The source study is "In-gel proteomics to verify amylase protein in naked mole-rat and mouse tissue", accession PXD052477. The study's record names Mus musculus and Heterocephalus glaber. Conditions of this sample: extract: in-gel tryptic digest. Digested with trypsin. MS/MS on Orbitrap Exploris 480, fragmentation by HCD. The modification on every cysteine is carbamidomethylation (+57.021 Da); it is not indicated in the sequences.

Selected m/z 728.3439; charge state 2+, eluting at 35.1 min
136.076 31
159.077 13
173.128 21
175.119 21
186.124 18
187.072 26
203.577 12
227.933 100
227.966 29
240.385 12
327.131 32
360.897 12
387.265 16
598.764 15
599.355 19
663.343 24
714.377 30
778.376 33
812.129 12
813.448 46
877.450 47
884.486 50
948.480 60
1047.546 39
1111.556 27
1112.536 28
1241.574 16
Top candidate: ADGTYAVDM[+15.9949]Q[+0.9840]VLR (confident)
Mods: oxidation on M9 and deamidation on Q10
Precursor mass error: +1.4 ppm
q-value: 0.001
Measured neutral mass: 1454.673 Da
Peaks accounted for: 175.119 y1; 387.265 y3; 663.343 y5; 778.376 y6; 877.450 y7; 948.480 y8; 1111.556 y9; 187.072 b2; 599.355 y5-CH4SO; 714.377 y6-CH4SO; 813.448 y7-CH4SO; 884.486 y8-CH4SO; 1047.546 y9-CH4SO; 327.131 b4-H2O; 159.077 a2; 136.076 imm Y